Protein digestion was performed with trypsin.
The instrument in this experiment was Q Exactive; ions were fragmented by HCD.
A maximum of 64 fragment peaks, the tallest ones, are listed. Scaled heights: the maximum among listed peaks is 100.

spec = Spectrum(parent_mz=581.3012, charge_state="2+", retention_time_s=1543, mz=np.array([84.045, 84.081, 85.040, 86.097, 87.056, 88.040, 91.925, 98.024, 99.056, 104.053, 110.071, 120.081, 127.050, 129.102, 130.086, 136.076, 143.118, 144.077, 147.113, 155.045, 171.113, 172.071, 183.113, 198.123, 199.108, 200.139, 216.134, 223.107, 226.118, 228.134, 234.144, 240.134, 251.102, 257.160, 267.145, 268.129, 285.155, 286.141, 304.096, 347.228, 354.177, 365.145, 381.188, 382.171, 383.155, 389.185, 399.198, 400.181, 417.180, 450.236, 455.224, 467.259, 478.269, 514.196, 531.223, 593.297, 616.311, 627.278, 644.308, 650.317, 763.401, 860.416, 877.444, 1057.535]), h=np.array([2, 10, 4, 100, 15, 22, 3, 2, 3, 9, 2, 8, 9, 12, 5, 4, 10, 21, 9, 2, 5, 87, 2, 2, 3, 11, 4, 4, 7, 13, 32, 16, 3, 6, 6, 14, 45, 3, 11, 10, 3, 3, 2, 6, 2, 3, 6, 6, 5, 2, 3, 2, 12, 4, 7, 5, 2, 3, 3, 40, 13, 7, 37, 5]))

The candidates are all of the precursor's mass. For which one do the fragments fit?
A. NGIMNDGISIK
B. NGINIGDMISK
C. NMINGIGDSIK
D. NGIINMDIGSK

Answer: B (NGINIGDMISK).

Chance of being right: 99%
Peak assignments:
ion	m/z
Imm-K-NH3	84.081
Imm-L/I	86.097
a1	87.056
Imm-D	88.040
Imm-M	104.053
y1-H2O	129.102
y1-NH3	130.086
internal-GI-CO	143.118
a2	144.077
y1	147.113
b2-NH3	155.045
internal-GI	171.113
b2	172.071
internal-IN-CO	200.139
y2-H2O	216.134
internal-IN	228.134
y2	234.144
a3	257.160
b3-H2O	267.145
b3-NH3	268.129
b3	285.155
internal-IGD	286.141
internal-GDM	304.096
y3	347.228
b4-H2O	381.188
b4-NH3	382.171
b4	399.198
internal-NIGD	400.181
internal-IGDM	417.180
y4	478.269
y5	593.297
y6	650.317
y7	763.401
y8-NH3	860.416
y8	877.444